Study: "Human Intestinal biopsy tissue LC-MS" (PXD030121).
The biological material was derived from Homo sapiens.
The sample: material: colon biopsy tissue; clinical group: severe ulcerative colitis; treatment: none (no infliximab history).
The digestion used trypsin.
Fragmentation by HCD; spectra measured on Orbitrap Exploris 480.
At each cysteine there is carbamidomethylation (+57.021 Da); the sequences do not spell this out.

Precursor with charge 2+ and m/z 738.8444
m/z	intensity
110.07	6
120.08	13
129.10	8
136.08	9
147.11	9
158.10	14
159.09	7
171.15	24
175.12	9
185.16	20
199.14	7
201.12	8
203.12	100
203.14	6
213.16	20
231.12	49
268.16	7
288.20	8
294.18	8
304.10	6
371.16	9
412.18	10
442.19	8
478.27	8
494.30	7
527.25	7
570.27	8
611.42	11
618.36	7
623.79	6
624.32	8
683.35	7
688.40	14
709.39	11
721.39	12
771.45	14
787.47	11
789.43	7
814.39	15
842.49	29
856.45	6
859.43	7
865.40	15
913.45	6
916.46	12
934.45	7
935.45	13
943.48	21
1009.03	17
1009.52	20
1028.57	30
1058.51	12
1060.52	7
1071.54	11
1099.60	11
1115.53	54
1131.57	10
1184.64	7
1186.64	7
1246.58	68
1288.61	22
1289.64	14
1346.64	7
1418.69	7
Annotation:
y1 +K	147.11
y2 +F	294.18
y4 +SL	494.30
y6 +NT	709.39
y7 +F	856.45
y8 +S	943.48
y9 +D	1058.51
y10 +G	1115.53
y11 +M	1246.58
y11 2+	623.79
b2 +MV	231.12
y1-H2O	129.10
a2	203.12
int MGD	304.10
immonium F	120.08
Putative peptide: MVMGDSFNTSLFK 99%
Monoisotopic mass: 1475.6789 Da
Intensity explained: 40%
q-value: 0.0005
Neutral mass: 1475.674 Da
Specificity: one end was not made by the enzyme